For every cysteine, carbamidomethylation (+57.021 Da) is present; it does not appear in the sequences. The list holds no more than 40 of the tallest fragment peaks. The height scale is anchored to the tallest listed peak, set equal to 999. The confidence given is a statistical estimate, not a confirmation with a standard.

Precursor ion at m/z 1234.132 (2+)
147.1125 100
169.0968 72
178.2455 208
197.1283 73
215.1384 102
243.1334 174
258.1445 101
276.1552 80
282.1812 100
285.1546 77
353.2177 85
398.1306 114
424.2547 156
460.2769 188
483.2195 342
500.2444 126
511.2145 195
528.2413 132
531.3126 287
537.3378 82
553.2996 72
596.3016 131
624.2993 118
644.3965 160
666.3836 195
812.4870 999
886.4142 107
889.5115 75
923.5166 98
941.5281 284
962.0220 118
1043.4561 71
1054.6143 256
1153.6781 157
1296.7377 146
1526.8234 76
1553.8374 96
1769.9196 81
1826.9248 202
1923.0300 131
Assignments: {"y1": 147.1125, "y2": 276.1552, "y4": 460.2769, "y5": 531.3126, "y6": 644.3965, "y8": 812.4870, "y9": 941.5281, "y10": 1054.6143, "y11": 1153.6781, "y12": 1296.7377, "y14": 1553.8374, "y16": 1769.9196, "y17": 1826.9248, "b6": 528.2413, "b11": 1043.4561, "y2-H2O": 258.1445, "y9-H2O": 923.5166, "b5-NH3": 398.1306, "b6-NH3": 511.2145, "b7-NH3": 624.2993, "a6": 500.2444, "internal-PA": 169.0968, "internal-E(+14.02)V-CO": 215.1384, "internal-E(+14.02)V": 243.1334, "internal-PAI": 282.1812, "internal-NGL": 285.1546, "internal-PAIA": 353.2177, "internal-PAIAA": 424.2547, "internal-PAIAAL": 537.3378}
Proposed sequence: AGDNGLLGSEEQE(+14.02)VIEPAIAALEK
Confidence: 90%
Mods: methylation on E13; Elemental formula: C106H175N27O40; Theoretical neutral mass: 2466.2490 Da; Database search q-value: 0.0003; Precursor neutral mass: 2466.249 Da; Order not fixed by the main ion series: A1-L6, S9-E10, P17-A18, A21-L22

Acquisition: Source species: Prevotella intermedia ATCC 25611 = DSM 20706. Sample details: strain: ATCC 25611. enzyme=trypsin. Run on Orbitrap Fusion Lumos.